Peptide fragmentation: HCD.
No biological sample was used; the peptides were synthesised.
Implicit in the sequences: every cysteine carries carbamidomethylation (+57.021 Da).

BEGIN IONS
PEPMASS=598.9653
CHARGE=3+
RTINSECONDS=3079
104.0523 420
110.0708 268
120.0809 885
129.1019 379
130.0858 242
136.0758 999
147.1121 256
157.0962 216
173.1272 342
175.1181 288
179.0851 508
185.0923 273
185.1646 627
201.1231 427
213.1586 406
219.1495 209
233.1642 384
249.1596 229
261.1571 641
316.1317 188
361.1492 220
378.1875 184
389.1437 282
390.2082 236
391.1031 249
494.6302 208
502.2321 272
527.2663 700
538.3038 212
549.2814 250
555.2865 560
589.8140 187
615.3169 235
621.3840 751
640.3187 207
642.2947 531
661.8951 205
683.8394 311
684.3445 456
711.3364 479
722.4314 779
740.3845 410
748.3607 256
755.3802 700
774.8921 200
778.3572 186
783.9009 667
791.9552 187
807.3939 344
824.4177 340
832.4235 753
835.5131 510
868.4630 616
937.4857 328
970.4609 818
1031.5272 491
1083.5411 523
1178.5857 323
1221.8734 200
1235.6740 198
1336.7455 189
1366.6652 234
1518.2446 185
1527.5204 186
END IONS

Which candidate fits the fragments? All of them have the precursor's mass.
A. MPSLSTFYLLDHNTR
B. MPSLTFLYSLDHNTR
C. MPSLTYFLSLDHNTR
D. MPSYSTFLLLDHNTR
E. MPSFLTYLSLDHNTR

Select A (MPSLSTFYLLDHNTR). Tally of matched b and y ions: 16 for A, 12 for B, 12 for C, 11 for D and 10 for E.

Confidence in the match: near certain
Labelled peaks: 136.0758 -> imm Y, 120.0809 -> imm F, 832.4235 -> y14++, 755.3802 -> y6, 527.2663 -> y4, 783.9009 -> y13++, 868.4630 -> y7, 555.2865 -> y14+++, 642.2947 -> y5, 1031.5272 -> y8, 684.3445 -> y11++ M+1, 104.0523 -> imm M, 740.3845 -> y12++, 1178.5857 -> y9, 683.8394 -> y11++, 175.1181 -> y1, 110.0708 -> imm H, 390.2082 -> y3, 1366.6652 -> y11, 640.3187 -> y10++, 774.8921 -> y13-H2O++, 316.1317 -> b3, 378.1875 -> y6++